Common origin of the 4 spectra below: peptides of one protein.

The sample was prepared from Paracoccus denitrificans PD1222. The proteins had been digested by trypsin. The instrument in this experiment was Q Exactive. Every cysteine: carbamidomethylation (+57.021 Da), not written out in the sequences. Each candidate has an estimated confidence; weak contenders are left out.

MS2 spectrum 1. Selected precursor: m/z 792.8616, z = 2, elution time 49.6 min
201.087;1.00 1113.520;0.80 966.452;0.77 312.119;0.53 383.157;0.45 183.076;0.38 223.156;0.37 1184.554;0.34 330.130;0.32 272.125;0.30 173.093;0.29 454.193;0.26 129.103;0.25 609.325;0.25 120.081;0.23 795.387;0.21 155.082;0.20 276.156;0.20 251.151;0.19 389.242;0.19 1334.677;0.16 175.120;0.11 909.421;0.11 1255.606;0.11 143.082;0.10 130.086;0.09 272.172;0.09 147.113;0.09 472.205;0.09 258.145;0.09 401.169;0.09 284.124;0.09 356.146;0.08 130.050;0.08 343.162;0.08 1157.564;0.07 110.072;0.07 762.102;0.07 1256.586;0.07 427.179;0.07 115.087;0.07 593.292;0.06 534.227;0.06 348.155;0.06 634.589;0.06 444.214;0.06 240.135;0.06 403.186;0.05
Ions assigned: 147.113 is y1+ +K, 276.156 is y2+ +E, 389.242 is y3+ +L, 609.325 is y5+ +GY, 795.387 is y7+ +GE, 909.421 is y8+ +N, 966.452 is y9+ +G, 1113.520 is y10+ +F, 1184.554 is y11+ +A, 1255.606 is y12+ +A, 201.087 is b2+ +EA, 330.130 is b3+ +E, 401.169 is b4+ +A, 472.205 is b5+ +A, 129.103 is y1-H2O+, 130.086 is y1-NH3+, 258.145 is y2-H2O+, 183.076 is b2-H2O+, 312.119 is b3-H2O+, 383.157 is b4-H2O+, 454.193 is b5-H2O+, 173.093 is a2+, 115.087 is int AA-CO, 143.082 is int AA, 272.125 is int AEA, 343.162 is int AEAA, 120.081 is immonium F
Ranked matches:
1. EAEAAFGNGEGYLEK, 0.99

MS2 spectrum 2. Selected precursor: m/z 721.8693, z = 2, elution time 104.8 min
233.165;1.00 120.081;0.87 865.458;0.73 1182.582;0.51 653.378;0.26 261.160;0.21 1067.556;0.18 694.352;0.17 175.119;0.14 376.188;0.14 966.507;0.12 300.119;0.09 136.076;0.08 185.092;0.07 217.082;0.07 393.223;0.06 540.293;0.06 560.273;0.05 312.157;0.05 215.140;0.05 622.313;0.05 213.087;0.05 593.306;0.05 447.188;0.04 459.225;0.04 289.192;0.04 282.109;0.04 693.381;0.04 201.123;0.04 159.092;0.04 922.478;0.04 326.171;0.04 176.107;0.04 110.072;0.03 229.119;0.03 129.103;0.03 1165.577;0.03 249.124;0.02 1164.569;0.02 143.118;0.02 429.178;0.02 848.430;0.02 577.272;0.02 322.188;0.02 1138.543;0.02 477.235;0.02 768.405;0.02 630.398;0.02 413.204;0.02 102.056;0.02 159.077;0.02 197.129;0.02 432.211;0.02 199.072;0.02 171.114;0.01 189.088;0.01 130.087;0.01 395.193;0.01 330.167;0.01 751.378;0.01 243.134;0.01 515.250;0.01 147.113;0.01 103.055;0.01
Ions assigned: 175.119 is y1+ +R, 322.188 is y2+ +F, 393.223 is y3+ +A, 540.293 is y4+ +F, 653.378 is y5+ +L, 768.405 is y6+ +D, 865.458 is y7+ +P, 966.507 is y8+ +T, 1067.556 is y9+ +T, 1182.582 is y10+ +D, 261.160 is b2+ +FI, 376.188 is b3+ +D, 477.235 is b4+ +T, 751.378 is y6-NH3+, 848.430 is y7-NH3+, 1164.569 is y10-H2O+, 459.225 is b4-H2O+, 560.273 is b5-H2O+, 233.165 is a2+, 185.092 is int PD-CO, 189.088 is int DT-CO, 199.072 is int DT-H2O, 201.123 is int ID-CO, 213.087 is int PD, 217.082 is int DT, 229.119 is int ID, 312.157 is int IDT-H2O, 326.171 is int PDL, 330.167 is int IDT, 120.081 is immonium F
Ranked matches:
1. FIDTTPDLFAFR, 0.99

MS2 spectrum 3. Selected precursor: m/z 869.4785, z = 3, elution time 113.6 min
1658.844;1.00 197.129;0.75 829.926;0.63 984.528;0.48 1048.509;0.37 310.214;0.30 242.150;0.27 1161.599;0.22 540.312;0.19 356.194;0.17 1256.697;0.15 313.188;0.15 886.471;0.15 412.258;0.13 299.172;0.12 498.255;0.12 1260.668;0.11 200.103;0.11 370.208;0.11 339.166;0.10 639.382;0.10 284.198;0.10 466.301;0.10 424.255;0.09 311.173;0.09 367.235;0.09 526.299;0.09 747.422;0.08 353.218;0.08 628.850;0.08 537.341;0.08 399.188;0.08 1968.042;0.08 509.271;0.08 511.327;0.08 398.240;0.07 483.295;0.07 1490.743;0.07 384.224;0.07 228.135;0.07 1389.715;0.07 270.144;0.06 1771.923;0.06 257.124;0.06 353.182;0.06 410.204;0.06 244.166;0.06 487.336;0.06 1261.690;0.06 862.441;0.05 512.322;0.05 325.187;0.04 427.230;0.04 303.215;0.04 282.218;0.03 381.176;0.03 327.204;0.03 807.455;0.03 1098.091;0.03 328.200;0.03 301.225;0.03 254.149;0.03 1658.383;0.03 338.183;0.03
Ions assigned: 303.215 is y2+ +KR, 487.336 is y4+ +AI, 747.422 is y6+ +ME, 862.441 is y7+ +D, 1048.509 is y9+ +GE, 1161.599 is y10+ +L, 1260.668 is y11+ +V, 1389.715 is y12+ +E, 1490.743 is y13+ +T, 1658.844 is y15+ +PA, 829.926 is y15++, 1771.923 is y16+ +I, 886.471 is y16++, 1968.042 is y18+ +PV, 984.528 is y18++, 1098.091 is y21++ +AGV, 284.198 is b3+ +VAI, 412.258 is b4+ +Q, 483.295 is b5+ +A, 540.312 is b6+ +G, 639.382 is b7+ +V, 512.322 is a6+, 197.129 is int VP, 200.103 is int QA, 228.135 is int AGV, 242.150 is int IQ, 254.149 is int GVP, 257.124 is int QAG, 270.144 is int PAT, 310.214 is int PVI, 313.188 is int AIQ, 325.187 is int AGVP, 353.218 is int GVPV, 356.194 is int QAGV, 370.208 is int IQAG, 384.224 is int AIQA, 399.188 is int PATE, 498.255 is int PATEV
Ranked matches:
1. VAIQAGVPVIPATEVLGEDMEAIKR, 0.99

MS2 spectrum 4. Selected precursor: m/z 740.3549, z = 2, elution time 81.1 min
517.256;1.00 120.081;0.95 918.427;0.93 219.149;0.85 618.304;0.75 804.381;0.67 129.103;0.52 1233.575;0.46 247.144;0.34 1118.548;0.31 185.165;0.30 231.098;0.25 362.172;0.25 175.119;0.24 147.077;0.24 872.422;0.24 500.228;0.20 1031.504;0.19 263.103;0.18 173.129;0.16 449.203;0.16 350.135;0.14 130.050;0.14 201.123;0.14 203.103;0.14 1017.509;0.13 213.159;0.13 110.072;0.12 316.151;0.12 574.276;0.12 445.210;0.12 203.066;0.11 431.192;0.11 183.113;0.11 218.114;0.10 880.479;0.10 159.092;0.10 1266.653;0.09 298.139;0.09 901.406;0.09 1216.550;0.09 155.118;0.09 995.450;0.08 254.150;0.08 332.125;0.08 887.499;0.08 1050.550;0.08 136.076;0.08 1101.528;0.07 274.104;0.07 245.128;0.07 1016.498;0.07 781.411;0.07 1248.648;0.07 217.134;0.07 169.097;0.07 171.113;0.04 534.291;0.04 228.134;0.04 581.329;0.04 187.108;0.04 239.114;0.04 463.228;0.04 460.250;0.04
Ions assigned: 175.119 is y1+ +R, 517.256 is y4+ +PNM, 618.304 is y5+ +T, 804.381 is y6+ +W, 918.427 is y7+ +N, 1031.504 is y8+ +L, 1118.548 is y9+ +S, 1233.575 is y10+ +D, 247.144 is b2+ +VF, 362.172 is b3+ +D, 449.203 is b4+ +S, 500.228 is y4-NH3+, 901.406 is y7-NH3+, 1216.550 is y10-NH3+, 431.192 is b4-H2O+, 219.149 is a2+, 173.129 is int SL-CO, 183.113 is int SL-H2O, 201.123 is int SL, 203.066 is int DS, 228.134 is int LN, 263.103 is int FD, 298.139 is int DSL-H2O, 316.151 is int DSL, 332.125 is int FDS-H2O, 350.135 is int FDS, 120.081 is immonium F, 159.092 is immonium W
Ranked matches:
1. VFDSLNWTPNMR, 0.99

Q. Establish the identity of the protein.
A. Pyruvate carboxylase (Pden_4144, A1B9L4).

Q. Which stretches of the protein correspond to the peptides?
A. VAIQAGVPVIPATEVLGEDMEAIKR (123-147), EAEAAFGNGEGYLEK (188-202), FIDTTPDLFAFR (448-459), VFDSLNWTPNMR (644-655).

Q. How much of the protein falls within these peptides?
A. Out of 1144 residues, 64; that is 6%.